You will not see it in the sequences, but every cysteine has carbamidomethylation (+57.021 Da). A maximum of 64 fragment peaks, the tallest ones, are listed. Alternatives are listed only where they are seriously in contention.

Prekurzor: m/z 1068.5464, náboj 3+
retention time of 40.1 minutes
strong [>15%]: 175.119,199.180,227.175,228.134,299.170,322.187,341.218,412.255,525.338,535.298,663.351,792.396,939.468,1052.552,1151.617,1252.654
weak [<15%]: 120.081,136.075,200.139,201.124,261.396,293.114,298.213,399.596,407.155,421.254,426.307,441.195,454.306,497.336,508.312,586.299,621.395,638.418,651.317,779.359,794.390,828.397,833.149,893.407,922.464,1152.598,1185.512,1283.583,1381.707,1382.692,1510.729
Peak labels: 120.08 imm F | 136.08 imm Y | 175.12 y1 | 199.18 a2 | 200.14 int(LN-CO) | 201.12 int(SL) | 227.18 b2 | 228.13 int(LN) | 293.11 int(YE) | 298.21 int(IAI) | 299.17 int(NIA) | 322.19 y2 | 341.22 b3 | 407.16 int(NYE) | 412.26 int(LNIA) | 421.25 y3 | 426.31 a4 | 454.31 b4 | 508.31 b5-NH3 | 525.34 b5 | 535.30 y4 | 621.40 b6-NH3 | 638.42 b6 | 663.35 y5 | 792.40 y6 | 828.40 y13-H2O^2 | 939.47 y7 | 1052.55 y8 | 1151.62 y9 | 1252.65 y10 | 1381.71 y11 | 1510.73 y12
Proposed peptide: ILNIAIPHESSLQNYEETVLFEQNVFR
Match confidence: firm
Mods: none
Molecular formula: C145H223N37O45
Matched intensity: 86%
Backbone bonds with an ion: 17 of 26
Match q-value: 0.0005
From protein: Protein transporter SEC24 (H312_02017, A0A059F0F4)
Residues: 433-459
Species: Anncaliia algerae
Precursor neutral mass: 3202.617 Da
Stretches of unproven order: P7-Y15

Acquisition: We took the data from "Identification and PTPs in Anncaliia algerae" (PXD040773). Taxonomy: Anncaliia algerae. The protease here was trypsin. MS2 spectra: HCD, acquired on Q Exactive HF.